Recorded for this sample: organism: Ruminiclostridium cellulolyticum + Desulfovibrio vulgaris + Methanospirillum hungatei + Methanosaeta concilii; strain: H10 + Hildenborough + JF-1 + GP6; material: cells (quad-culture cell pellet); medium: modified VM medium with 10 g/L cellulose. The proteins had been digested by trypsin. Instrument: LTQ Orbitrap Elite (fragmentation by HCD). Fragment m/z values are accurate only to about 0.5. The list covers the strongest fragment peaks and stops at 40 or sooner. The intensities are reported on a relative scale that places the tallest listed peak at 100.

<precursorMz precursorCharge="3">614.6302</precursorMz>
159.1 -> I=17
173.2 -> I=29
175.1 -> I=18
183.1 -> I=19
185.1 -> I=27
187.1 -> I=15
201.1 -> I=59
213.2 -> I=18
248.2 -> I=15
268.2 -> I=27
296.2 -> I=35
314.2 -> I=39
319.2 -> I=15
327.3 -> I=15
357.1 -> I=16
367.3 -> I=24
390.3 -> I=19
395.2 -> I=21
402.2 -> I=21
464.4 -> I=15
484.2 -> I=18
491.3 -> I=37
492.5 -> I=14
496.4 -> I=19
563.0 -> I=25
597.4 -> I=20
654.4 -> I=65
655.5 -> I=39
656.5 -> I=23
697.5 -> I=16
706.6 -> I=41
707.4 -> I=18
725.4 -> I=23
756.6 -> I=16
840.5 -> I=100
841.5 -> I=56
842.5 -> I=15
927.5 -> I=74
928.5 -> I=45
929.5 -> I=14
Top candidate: EAIVTGENTSDAYTAATK, probability 99%
Intensity explained: 63%; Backbone bonds with an ion: 10 of 17; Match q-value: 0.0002; Protein match: Small ribosomal subunit protein bS20 (rpsT, B8I3I4); Position in protein: 37-54; Taxon: Ruminiclostridium cellulolyticum; Neutral mass: 1840.869 Da
Fragment matches: 173.2 (a2+), 183.1 (b2-H2O+), 201.1 (b2+), 248.2 (y2+), 296.2 (b3-H2O+), 314.2 (b3+), 319.2 (y3+), 390.3 (y4+), 395.2 (b4-H2O+), 464.4 (y9++), 491.3 (y5+), 492.5 (y5+ iso1), 496.4 (b5-H2O+), 563.0 (y11-H2O++), 654.4 (y6+), 725.4 (y7+), 840.5 (y8+), 841.5 (y8+ iso1), 927.5 (y9+), 928.5 (y9+ iso1)